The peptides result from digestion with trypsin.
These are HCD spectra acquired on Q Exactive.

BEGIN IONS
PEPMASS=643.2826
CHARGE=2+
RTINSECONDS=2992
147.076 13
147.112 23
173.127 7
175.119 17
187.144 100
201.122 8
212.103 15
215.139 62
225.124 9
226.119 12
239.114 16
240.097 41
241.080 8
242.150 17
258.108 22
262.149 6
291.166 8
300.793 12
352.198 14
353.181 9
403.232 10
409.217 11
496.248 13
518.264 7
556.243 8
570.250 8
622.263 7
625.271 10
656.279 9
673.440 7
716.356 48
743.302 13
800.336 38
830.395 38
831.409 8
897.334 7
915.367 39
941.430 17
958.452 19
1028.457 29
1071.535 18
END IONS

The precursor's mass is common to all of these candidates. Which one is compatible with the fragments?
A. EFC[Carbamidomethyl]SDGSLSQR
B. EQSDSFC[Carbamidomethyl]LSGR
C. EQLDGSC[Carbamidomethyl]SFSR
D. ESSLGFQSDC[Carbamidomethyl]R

(C)

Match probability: 90%
Annotated peaks:
y1: 175.12
b2-H2O: 240.10
b2-NH3: 241.08
b2: 258.11
y2: 262.15
b3-H2O: 353.18
y3: 409.22
y4: 496.25
y10-NH3++: 570.25
y5: 656.28
y6: 743.30
y7: 800.34
y8-H2O: 897.33
y8: 915.37
y9: 1028.46